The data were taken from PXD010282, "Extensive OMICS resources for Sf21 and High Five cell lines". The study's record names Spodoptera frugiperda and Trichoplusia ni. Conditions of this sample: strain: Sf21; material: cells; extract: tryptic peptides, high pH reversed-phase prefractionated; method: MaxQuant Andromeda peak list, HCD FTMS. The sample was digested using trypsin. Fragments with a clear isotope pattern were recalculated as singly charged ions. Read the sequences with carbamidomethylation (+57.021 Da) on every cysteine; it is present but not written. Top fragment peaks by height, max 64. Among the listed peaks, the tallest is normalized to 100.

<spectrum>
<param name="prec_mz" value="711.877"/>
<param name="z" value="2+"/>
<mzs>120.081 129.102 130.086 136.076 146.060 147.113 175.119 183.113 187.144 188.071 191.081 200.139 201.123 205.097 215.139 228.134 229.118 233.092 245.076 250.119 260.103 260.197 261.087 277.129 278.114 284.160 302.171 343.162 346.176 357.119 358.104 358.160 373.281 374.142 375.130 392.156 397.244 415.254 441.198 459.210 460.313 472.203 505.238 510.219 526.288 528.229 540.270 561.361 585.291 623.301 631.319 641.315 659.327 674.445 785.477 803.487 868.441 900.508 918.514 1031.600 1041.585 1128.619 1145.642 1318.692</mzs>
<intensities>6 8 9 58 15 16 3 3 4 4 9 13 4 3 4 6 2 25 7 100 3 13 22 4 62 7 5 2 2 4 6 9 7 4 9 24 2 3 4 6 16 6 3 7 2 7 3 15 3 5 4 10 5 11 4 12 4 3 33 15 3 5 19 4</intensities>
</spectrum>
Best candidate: NYNIDELTSLIK, 99%
Molecular formula: C63H103N15O22
Theoretical neutral mass: 1421.7402 Da
Explained intensity: 79%
Cleavages seen: 10 of 11
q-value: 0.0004
Organism: Spodoptera frugiperda
Explained peaks:
250.119: a2
278.114: b2
136.076: imm(Y)
918.514: y8
392.156: b3
261.087: b2-NH3
1145.642: y10
147.113: y1
460.313: y4
561.361: y5
1031.600: y9
200.139: int(NI-CO)
260.197: y2
803.487: y7
674.445: y6
375.130: b3-NH3
358.160: int(IDE)
130.086: y1-NH3
129.102: y1-H2O
373.281: y3
284.160: int(LTS-H2O)
245.076: int(DE)
228.134: int(NI)
459.210: int(DELT)
472.203: int(NIDE)
1128.619: y10-NH3
302.171: int(LTS)
215.139: int(LT)
187.144: int(LT-CO)
201.123: int(SL)
374.142: b3-H2O
785.477: y7-H2O
900.508: y8-H2O
415.254: int(LTSL)
260.103: b2-H2O
183.113: int(SL-H2O)
505.238: b4
343.162: int(NID)
229.118: int(ID)